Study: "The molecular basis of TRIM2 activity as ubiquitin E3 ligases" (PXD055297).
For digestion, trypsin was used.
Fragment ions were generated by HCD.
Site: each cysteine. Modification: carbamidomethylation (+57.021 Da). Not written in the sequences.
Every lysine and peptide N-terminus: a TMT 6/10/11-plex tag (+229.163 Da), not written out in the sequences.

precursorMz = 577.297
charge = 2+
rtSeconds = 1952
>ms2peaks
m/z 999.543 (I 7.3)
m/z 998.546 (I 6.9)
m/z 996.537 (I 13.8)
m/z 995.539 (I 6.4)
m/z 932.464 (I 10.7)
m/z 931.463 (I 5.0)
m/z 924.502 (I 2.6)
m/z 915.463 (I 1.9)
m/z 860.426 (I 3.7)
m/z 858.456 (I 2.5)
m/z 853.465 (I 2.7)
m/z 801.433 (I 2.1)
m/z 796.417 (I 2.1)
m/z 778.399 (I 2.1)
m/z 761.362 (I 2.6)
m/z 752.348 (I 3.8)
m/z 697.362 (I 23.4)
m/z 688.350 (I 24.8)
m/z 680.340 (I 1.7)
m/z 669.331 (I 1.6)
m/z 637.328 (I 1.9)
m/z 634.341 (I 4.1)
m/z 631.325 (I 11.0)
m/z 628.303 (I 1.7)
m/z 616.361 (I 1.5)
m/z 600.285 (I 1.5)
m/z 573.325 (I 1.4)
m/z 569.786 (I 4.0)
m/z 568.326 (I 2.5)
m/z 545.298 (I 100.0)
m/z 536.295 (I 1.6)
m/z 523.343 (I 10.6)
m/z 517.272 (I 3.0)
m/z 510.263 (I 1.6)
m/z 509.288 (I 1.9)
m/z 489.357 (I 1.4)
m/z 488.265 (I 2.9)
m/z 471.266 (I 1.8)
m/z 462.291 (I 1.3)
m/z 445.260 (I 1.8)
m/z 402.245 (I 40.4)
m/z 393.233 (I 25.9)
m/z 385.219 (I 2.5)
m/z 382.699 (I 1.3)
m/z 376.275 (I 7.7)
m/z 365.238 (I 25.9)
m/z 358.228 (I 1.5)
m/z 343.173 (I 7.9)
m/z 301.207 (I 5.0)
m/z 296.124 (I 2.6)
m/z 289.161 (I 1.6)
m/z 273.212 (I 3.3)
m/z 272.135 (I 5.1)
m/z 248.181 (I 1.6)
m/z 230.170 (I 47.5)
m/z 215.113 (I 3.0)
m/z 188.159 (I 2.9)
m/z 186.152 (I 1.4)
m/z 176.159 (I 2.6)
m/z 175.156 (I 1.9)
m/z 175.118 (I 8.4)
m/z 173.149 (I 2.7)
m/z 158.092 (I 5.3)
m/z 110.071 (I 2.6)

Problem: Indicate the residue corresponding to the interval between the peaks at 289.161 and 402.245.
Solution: Spacing 113.084 -> leucine or isoleucine (L/I), residue mass 113.084.

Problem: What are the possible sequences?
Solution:
- YPM[Oxidation]DLGGR: high

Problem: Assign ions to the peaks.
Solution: 175.118: y1; 289.161: y3; 402.245: y4; 517.272: y5; 761.362: y7; 393.233: b1; 637.328: b3; 752.348: b4; 158.092: y1-NH3; 215.113: y2-NH3; 272.135: y3-NH3; 385.219: y4-NH3; 697.362: y7-CH4SO; 573.325: b3-CH4SO; 688.350: b4-CH4SO; 801.433: b5-CH4SO; 858.456: b6-CH4SO; 365.238: a1; 462.291: a2; 545.298: p-CH4SO²⁺; 230.170: intact tag

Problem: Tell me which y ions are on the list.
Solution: y1, y3, y4, y5 and y7.

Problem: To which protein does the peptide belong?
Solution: Derlin-1 (DERL1, Q9BUN8, Homo sapiens), residues 190 to 197 (shared; other genes: 1).